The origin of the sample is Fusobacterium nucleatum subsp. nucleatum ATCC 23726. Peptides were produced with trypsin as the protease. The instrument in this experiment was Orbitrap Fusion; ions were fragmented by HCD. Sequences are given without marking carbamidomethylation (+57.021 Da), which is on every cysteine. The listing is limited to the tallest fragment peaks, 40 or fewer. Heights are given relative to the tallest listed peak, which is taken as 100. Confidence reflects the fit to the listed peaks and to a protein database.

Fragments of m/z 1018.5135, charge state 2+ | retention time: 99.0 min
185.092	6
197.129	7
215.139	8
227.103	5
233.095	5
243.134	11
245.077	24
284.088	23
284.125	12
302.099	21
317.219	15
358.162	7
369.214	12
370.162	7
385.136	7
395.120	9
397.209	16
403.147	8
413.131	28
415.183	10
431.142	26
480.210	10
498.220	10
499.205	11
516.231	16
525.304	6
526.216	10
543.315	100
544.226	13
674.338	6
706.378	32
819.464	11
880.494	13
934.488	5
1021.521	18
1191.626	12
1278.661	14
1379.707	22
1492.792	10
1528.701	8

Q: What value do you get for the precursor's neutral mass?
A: That works out to 2035.012 Da: (m/z − 1.00728) × 2.

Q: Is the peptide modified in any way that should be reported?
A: No modification to report.

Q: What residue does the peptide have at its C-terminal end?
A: Lysine (K)

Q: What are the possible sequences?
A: EGDEIITSGISDIYPEGIK 90%

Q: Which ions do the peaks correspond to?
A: internal IT-H2O (197.129); internal IT (215.139); internal PE (227.103); internal EI (243.134); internal DE (245.077); b3-H2O+ (284.088); internal PEG (284.125); b3+ (302.099); y3+ (317.219); internal DEI (358.162); internal PEGI (397.209); a4+ (403.147); b4-H2O+ (413.131); internal GDEI (415.183); b4+ (431.142); a5+ (516.231); y5-H2O+ (525.304); b5-H2O+ (526.216); y5+ (543.315); b5+ (544.226); y6+ (706.378); y7+ (819.464); y8+ (934.488); y9+ (1021.521); y11+ (1191.626); y12+ (1278.661); y13+ (1379.707); y14+ (1492.792)

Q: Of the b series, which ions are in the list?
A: b3, b4 and b5.

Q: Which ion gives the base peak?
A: The peak at m/z 543.315 is y5+: the last 5 residues (PEGIK), charge 1+.

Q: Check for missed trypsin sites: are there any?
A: No, none.

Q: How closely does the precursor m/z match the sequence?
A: With a calculated m/z of 1018.5071, the error comes to +6.2 ppm.